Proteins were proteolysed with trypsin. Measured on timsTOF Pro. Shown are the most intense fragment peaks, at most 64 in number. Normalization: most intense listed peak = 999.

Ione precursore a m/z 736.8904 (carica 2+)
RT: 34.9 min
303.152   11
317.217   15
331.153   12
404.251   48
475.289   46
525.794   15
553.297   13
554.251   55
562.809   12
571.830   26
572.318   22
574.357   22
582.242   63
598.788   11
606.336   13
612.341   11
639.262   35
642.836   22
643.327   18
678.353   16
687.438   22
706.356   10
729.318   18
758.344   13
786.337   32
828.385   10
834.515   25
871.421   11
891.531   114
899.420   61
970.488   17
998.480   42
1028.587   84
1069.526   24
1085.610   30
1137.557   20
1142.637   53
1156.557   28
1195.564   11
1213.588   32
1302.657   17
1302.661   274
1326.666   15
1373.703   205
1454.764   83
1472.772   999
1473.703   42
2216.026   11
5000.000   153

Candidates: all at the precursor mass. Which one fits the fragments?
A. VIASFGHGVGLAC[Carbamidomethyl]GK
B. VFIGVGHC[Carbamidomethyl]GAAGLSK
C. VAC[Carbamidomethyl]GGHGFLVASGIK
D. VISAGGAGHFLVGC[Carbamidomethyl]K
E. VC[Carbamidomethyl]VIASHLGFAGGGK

Answer: C

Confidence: confident
Labelled peaks:
a3: 303.152
y3: 317.217
y4: 404.251
y5: 475.289
a6: 554.251
y12-H2O(2+): 562.809
y6: 574.357
b6: 582.242
b7: 639.262
y13-H2O(2+): 642.836
y13-NH3(2+): 643.327
y14-H2O(2+): 678.353
y7: 687.438
a8: 758.344
b8: 786.337
y8: 834.515
a9: 871.421
y9: 891.531
b9: 899.420
a10: 970.488
b10: 998.480
y10: 1028.587
b11: 1069.526
y11: 1085.610
y12: 1142.637
b12: 1156.557
b13-H2O: 1195.564
b13: 1213.588
y13: 1302.661
b14: 1326.666
y14: 1373.703
precursor: 1472.772